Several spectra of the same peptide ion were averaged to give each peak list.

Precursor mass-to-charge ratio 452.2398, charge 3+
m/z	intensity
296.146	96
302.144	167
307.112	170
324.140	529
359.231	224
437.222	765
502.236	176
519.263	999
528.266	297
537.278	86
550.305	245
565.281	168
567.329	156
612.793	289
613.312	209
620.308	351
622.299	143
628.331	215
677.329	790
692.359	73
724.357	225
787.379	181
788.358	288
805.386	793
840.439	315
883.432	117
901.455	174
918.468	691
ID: IWHIQGTC(cam)ALR, confident
Molecular formula: C60H95N19O15S; Intensity explained: 79%; Bond coverage: 7 of 10; Residues whose order the peaks leave open: I1-W2, A9-R11
Fragment ions:
| m/z | ion |
|---|---|
| 296.15 | int. WH-CO |
| 302.14 | y(5)-NH3^2+ |
| 324.14 | int. WH |
| 359.23 | y(3) |
| 437.22 | b(3) |
| 502.24 | y(4)-NH3 |
| 519.26 | y(4) |
| 528.27 | y(9)^2+ |
| 550.31 | b(4) |
| 565.28 | int. WHIQ |
| 612.79 | y(10)-NH3^2+ |
| 620.31 | y(5) |
| 677.33 | y(6) |
| 787.38 | y(7)-H2O |
| 788.36 | y(7)-NH3 |
| 805.39 | y(7) |
| 918.47 | y(8) |

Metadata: Sample origin: Zea mays. MS2 fragmentation method: CID.